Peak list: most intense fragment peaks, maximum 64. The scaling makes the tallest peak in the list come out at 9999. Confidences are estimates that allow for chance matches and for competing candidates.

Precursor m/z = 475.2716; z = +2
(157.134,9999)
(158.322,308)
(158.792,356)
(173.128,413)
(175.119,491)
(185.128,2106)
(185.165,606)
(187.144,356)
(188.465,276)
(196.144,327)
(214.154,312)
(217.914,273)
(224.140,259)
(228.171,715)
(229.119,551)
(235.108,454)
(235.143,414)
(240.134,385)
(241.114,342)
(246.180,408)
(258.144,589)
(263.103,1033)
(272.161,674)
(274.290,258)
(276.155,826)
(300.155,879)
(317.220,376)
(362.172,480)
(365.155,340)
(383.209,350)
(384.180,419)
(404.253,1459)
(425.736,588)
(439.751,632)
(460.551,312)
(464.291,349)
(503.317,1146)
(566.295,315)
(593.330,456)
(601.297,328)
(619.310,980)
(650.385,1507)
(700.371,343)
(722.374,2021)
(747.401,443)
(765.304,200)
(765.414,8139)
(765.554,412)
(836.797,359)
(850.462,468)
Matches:
#1 AIDFVKEK, probability 99%
Modified residues: none
Mass error: +0.6 ppm
Matched intensity: 68%
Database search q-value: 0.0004
From protein: Proline--tRNA ligase (proS, O66690)
Residues: 557-564
Organism: Aquifex aeolicus
Order taken from the database: E7-K8
Ions assigned:
a2	157.134
b2	185.128
int ID	229.119
int DF-CO	235.108
y2-H2O	258.144
int DF	263.103
a3	272.161
y2	276.155
b3	300.155
int DFV	362.172
y6^2	383.209
y3	404.253
y7^2	439.751
y4	503.317
y5	650.385
y6-H2O	747.401
y6	765.414
Probable co-eluting peptide: VKEEFGLK, charge 2, m/z 475.27; its peaks: b2 228.171, y3 317.220, y5 593.330, y6 722.374, y7 850.462

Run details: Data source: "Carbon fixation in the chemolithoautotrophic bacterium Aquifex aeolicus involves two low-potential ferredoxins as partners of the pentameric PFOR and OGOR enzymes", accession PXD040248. Taxonomy: Aquifex aeolicus. Experimental condition: strain: VF5; material: cells; medium: SME mineral medium with H2/CO2 and thiosulfate; time: late exponential phase; extract: soluble fraction. The protein sample was treated with trypsin for digestion. Instrument = Q Exactive; fragmentation = HCD.